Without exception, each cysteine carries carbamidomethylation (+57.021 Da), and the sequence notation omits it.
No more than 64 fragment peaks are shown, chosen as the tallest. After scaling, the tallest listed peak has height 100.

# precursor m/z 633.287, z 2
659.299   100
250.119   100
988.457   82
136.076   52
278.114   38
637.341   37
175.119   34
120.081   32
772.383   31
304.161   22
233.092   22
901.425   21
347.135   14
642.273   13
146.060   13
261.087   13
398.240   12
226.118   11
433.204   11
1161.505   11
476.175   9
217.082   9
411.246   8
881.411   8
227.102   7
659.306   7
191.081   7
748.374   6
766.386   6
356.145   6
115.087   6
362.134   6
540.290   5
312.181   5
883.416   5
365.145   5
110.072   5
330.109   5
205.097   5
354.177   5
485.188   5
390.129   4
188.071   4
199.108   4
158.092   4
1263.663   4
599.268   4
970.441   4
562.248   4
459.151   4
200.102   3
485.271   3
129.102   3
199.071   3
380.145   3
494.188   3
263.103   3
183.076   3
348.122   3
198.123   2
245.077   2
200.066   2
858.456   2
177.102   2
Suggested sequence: NYSEIPEEER
Estimated probability: 99%
Chemical formula: C53H80N14O22 | Theoretical neutral mass: 1264.5572 Da | Cleavages seen: 8 of 9 | Residues whose order the peaks leave open: N1-Y2
Peaks accounted for: 175.119 = y1 | 304.161 = y2 | 433.204 = y3 | 562.248 = y4 | 659.299 = y5 | 772.383 = y6 | 901.425 = y7 | 988.457 = y8 | 278.114 = b2 | 365.145 = b3 | 494.188 = b4 | 158.092 = y1-NH3 | 642.273 = y5-NH3 | 883.416 = y7-H2O | 970.441 = y8-H2O | 261.087 = b2-NH3 | 347.135 = b3-H2O | 348.122 = b3-NH3 | 476.175 = b4-H2O | 250.119 = a2 | 199.071 = internal-SE-H2O | 199.108 = internal-PE-CO | 217.082 = internal-SE | 227.102 = internal-PE | 356.145 = internal-PEE | 362.134 = internal-YSE-H2O | 380.145 = internal-YSE | 485.188 = internal-PEEE | 136.076 = imm Y

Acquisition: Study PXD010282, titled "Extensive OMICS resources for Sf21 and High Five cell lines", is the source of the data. The study's record names Spodoptera frugiperda and Trichoplusia ni. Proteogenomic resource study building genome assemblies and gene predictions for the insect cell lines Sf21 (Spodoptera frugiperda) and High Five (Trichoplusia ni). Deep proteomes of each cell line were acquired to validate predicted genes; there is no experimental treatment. Conditions of this sample: strain: Sf21; material: cells; extract: tryptic peptides, high pH reversed-phase prefractionated; method: MaxQuant Andromeda peak list, HCD FTMS. Protease used: trypsin. These are deconvoluted peaks, so an ion of higher charge, the precursor included, can appear at its 1+ m/z.